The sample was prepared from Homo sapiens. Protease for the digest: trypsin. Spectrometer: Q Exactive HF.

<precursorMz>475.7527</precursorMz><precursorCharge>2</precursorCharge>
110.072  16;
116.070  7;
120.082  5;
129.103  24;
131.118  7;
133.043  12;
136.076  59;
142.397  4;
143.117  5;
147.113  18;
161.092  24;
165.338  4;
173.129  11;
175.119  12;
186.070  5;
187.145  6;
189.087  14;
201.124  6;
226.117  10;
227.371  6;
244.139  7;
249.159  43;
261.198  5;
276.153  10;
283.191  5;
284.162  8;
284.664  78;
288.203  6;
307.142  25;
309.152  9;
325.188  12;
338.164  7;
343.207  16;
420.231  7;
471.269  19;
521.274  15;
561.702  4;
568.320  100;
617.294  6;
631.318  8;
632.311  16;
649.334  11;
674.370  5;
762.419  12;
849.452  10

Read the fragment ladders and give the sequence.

The precursor, m/z 475.7527 with charge state 2+, has neutral mass 949.491 Da.

y-ion ladder, read starting at the C-terminus, from H2O plus a proton (19.018):
y1 147.113: +128.095 = K
y2 307.142: +160.029 = C(+57.02)
y3 420.231: +113.089 = L/I
y4 521.274: +101.043 = T
y5 649.334: +128.060 = Q
y6 762.419: +113.085 = L/I
y7 849.452: +87.033 = S
Last y -> MH+ (whole peptide): 101.05 = T

The matched peptide is TSIQTLC[+57.0215]K, calculated mass 949.490 Da. The steps do not tell L from I, so the letters chosen there are not shown by the ladders.

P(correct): 0.99
Matched peaks:
m/z 307.142: y2
m/z 129.103: y1-H2O
m/z 161.092: a2
m/z 147.113: y1
m/z 632.311: y5-NH3
m/z 521.274: y4
m/z 189.087: b2
m/z 762.419: y6
m/z 133.043: immonium C(cam)
m/z 649.334: y5
m/z 849.452: y7
m/z 284.162: b3-H2O
m/z 631.318: y5-H2O
m/z 420.231: y3